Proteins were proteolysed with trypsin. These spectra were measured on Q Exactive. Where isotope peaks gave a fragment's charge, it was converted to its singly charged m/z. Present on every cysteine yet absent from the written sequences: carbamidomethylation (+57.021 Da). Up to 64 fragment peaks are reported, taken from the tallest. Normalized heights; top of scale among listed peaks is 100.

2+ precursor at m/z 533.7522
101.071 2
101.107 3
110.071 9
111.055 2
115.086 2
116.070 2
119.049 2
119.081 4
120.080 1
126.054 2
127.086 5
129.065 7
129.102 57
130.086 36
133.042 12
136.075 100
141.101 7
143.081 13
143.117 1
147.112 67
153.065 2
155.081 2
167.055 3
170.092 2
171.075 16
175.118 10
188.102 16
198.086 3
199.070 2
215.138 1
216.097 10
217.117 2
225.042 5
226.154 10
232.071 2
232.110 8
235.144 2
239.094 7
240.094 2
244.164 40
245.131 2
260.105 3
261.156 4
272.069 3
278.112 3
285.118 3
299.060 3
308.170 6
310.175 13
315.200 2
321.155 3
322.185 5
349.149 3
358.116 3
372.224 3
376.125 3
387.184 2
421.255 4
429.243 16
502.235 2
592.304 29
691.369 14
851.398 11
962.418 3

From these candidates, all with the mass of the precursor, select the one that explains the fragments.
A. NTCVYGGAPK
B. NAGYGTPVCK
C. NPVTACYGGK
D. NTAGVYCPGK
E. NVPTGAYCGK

Choice A, NTCVYGGAPK.

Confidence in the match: very high
Fragment annotation: 147.112 is y1, 244.164 is y2, 315.200 is y3, 372.224 is y4, 429.243 is y5, 592.304 is y6, 691.369 is y7, 851.398 is y8, 216.097 is b2, 376.125 is b3, 129.102 is y1-H2O, 130.086 is y1-NH3, 226.154 is y2-H2O, 198.086 is b2-H2O, 199.070 is b2-NH3, 358.116 is b3-H2O, 188.102 is a2, 101.071 is GA-CO internal, 129.065 is GA internal, 232.110 is CV-CO internal, 260.105 is CV internal, 278.112 is YGG internal, 349.149 is YGGA internal, 101.107 is K immonium, 133.042 is C(cam) immonium, 136.075 is Y immonium